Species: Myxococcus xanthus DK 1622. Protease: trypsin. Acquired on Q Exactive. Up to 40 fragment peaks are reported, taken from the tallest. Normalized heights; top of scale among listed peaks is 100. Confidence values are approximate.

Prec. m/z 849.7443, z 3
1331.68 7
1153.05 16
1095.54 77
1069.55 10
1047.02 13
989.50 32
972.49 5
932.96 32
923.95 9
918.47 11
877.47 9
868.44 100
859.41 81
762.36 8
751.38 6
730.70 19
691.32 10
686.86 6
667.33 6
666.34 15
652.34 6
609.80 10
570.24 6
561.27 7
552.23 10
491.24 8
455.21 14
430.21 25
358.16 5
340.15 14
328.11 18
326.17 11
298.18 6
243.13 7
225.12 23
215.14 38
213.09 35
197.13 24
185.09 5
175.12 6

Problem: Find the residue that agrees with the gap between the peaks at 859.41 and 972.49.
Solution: For a gap of 113.08, the match is leucine or isoleucine (L/I), with residue mass 113.08.

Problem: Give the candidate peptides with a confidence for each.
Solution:
* ELDPDIEPHERFPIPAAEMNAR [very strong]

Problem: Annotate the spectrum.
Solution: y1 = 175.12 | DP-CO internal = 185.09 | DP internal = 213.09 | a2 = 215.14 | b2-H2O = 225.12 | b2 = 243.13 | LDP internal = 326.17 | DPD internal = 328.11 | b3-H2O = 340.15 | b3 = 358.16 | y8 2+ = 430.21 | b4 = 455.21 | y4 = 491.24 | b5-H2O = 552.23 | b5 = 570.24 | PHERF internal = 667.33 | y12 2+ = 686.86 | y6 = 691.32 | y19 3+ = 730.70 | y13 2+ = 751.38 | y7 = 762.36 | y8 = 859.41 | y15 2+ = 868.44 | y16-H2O 2+ = 923.95 | y16 2+ = 932.96 | y9 = 972.49 | y17 2+ = 989.50 | y18 2+ = 1047.02 | y10 = 1069.55 | y19 2+ = 1095.54 | y20 2+ = 1153.05